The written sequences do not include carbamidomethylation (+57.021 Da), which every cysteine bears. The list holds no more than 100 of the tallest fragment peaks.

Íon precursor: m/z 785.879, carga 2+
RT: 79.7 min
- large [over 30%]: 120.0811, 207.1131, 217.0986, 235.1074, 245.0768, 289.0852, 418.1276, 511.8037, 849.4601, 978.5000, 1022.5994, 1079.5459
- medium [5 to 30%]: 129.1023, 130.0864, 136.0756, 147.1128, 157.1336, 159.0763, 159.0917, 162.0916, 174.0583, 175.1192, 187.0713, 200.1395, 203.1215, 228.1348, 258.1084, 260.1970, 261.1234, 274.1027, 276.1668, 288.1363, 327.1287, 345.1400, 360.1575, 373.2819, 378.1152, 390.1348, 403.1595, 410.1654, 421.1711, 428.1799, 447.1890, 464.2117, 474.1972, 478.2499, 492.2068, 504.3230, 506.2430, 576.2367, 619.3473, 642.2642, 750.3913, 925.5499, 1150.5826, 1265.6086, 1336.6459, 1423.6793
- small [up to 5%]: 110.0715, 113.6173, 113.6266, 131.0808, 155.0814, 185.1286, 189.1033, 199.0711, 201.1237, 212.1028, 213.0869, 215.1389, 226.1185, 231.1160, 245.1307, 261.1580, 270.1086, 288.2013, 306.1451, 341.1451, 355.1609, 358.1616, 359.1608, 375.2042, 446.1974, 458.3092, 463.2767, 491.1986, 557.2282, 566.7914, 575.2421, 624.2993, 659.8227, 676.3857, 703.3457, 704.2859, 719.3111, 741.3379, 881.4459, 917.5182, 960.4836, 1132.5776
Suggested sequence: FSADATEVMDMLLK
Match confidence: high
Modifications: none
Theoretical neutral mass: 1569.7419 Da
Matched intensity: 55%
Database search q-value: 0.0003
Protein: Uncharacterized protein (PSYICH_LOCUS3710, A0A9P0CPN2)
Position in protein: 552-565
Protein's organism: Psylliodes chrysocephalus
Neutral mass: 1569.743 Da
Marked peaks:
m/z 120.0811: imm(F)
m/z 129.1023: y_1-H2O
m/z 130.0864: y_1-NH3
m/z 131.0808: int(SA-CO)
m/z 147.1128: y_1
m/z 159.0763: int(SA)
m/z 187.0713: int(AD)
m/z 203.1215: int(VM-CO)
m/z 207.1131: a_2
m/z 217.0986: b_2-H2O
m/z 231.1160: int(VM)
m/z 235.1074: b_2
m/z 245.1307: int(ML)
m/z 258.1084: int(ADA)
m/z 260.1970: y_2
m/z 274.1027: int(SAD)
m/z 288.1363: b_3-H2O
m/z 306.1451: b_3
m/z 345.1400: int(SADA)
m/z 360.1575: int(EVM)
m/z 373.2819: y_3
m/z 378.1152: int(MDM)
m/z 403.1595: b_4-H2O
m/z 421.1711: b_4
m/z 464.2117: a_5
m/z 474.1972: b_5-H2O
m/z 491.1986: int(MDML)
m/z 492.2068: b_5
m/z 504.3230: y_4
m/z 566.7914: y_10-H2O 2+
m/z 575.2421: b_6-H2O
m/z 619.3473: y_5
m/z 624.2993: y_11-H2O 2+
m/z 659.8227: y_12-H2O 2+
m/z 704.2859: b_7-H2O
m/z 750.3913: y_6
m/z 849.4601: y_7
m/z 960.4836: y_8-H2O
m/z 978.5000: y_8
m/z 1079.5459: y_9
m/z 1132.5776: y_10-H2O
m/z 1150.5826: y_10
m/z 1265.6086: y_11
m/z 1336.6459: y_12
m/z 1423.6793: y_13

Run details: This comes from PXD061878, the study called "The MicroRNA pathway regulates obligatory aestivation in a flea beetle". Sample source (organism): Psylliodes chrysocephalus. Conditions of this sample: material: whole body, adult females (pool of 4). The digestion used trypsin. Fragmentation was carried out by HCD, with Q Exactive as the instrument.